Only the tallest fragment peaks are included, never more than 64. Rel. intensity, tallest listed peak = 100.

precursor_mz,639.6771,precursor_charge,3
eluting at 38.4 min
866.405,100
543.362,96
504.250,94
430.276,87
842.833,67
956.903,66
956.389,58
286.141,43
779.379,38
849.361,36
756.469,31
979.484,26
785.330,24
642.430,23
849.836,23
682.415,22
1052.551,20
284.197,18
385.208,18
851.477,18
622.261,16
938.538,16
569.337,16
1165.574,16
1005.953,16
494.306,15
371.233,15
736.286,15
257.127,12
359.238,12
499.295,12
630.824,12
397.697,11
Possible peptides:
- LDGLVALAGQLSFQPEMK, 0.90
Modified residues: none | Error: +0.9 ppm | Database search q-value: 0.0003 | Source protein: TPR domain protein (MXAN_4627, Q1D3I0) | Protein positions: 326-343 | Taxon: Myxococcus xanthus | Residues whose order the peaks leave open: L1-G3, L4-A6, A8-Q10, F13-Q14, P15-K18
Assigned peaks:
257.127 int. AGQ
284.197 int. LVA
286.141 b3
385.208 int. DGLV
504.250 y4
569.337 b6
682.415 b7
779.379 y6
866.405 y7
938.538 b10
979.484 y8

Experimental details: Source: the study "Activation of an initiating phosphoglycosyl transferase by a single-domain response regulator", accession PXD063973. The sample was obtained from Myxococcus xanthus DK 1622. The sample: strain: DK1622 background; material: cells. The digestion used trypsin. The spectra come from Orbitrap Exploris 480, and fragmentation was by HCD.